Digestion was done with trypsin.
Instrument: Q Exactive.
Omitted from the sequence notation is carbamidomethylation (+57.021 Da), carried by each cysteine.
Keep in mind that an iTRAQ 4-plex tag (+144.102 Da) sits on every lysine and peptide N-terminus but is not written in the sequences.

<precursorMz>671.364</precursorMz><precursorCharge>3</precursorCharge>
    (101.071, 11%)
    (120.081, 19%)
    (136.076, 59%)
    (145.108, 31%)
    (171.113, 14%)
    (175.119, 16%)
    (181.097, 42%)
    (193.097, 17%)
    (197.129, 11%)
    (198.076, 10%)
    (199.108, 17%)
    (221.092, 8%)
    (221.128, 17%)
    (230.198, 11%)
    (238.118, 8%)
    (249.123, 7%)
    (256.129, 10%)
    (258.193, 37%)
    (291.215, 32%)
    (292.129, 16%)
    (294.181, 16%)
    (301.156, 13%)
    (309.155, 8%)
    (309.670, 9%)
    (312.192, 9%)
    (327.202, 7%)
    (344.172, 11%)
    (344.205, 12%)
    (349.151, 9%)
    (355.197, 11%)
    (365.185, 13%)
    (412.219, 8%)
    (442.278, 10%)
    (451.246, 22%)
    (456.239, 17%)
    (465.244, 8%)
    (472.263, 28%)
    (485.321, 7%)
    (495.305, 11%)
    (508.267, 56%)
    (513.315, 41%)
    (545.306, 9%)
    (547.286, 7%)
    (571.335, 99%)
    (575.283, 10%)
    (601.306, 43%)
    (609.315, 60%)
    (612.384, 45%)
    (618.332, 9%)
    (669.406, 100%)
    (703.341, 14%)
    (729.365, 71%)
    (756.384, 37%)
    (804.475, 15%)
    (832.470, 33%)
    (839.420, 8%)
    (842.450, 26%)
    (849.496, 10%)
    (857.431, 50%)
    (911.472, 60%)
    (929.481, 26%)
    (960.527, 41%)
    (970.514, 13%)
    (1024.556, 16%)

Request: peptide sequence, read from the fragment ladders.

The precursor ion (m/z 671.364, charge 3+) has a neutral mass of 2011.070 Da.

Stepping through the y ions from the C-terminus, beginning from water plus a proton (19.018):
y1 291.215: +272.197 = K(+144.10)
y2 451.246: +160.031 = C(+57.02)
y3 508.267: +57.021 = G
y4 609.315: +101.048 = T
y5 756.384: +147.069 = F
y6 857.431: +101.047 = T
y7 970.514: +113.083 = L/I
Spacing between the final y ion and MH+: 1041.56 = an unassigned stretch

b-ion series, N-terminus onward, starting at 1.007 (a proton):
b2 344.205: +343.198 = tentatively A + Q, after taking off the terminal +144.10, order unknown
b3 472.263: +128.058 = Q
b4 601.306: +129.043 = E
b5 729.365: +128.059 = Q
b6 842.450: +113.085 = L/I
b7 929.481: +87.031 = S

b 929.481 plus y 970.514 differs from the neutral mass plus two protons by 113.09 = L/I

Result: (343.198 Da)QEQLSLLTFTGCK, incomplete where a mass is shown. L stands for leucine or isoleucine, which have the same mass.

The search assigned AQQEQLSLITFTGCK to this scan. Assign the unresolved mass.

343.198 Da is (itraq4)-AQ, whose residues add up to 343.198.
Whole peptide: calculated 2011.065 Da, measured 2011.070.

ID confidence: 0.99
Interpreted peaks: 101.071 (Imm-Q), 120.081 (Imm-F), 145.108 (tag ion), 291.215 (y(1)), 344.205 (b(2)), 451.246 (y(2)), 472.263 (b(3)), 508.267 (y(3)), 601.306 (b(4)), 609.315 (y(4)), 729.365 (b(5)), 756.384 (y(5)), 839.420 (y(6)-H2O), 842.450 (b(6)), 857.431 (y(6)), 911.472 (b(7)-H2O), 929.481 (b(7)), 970.514 (y(7)), 1024.556 (b(8)-H2O)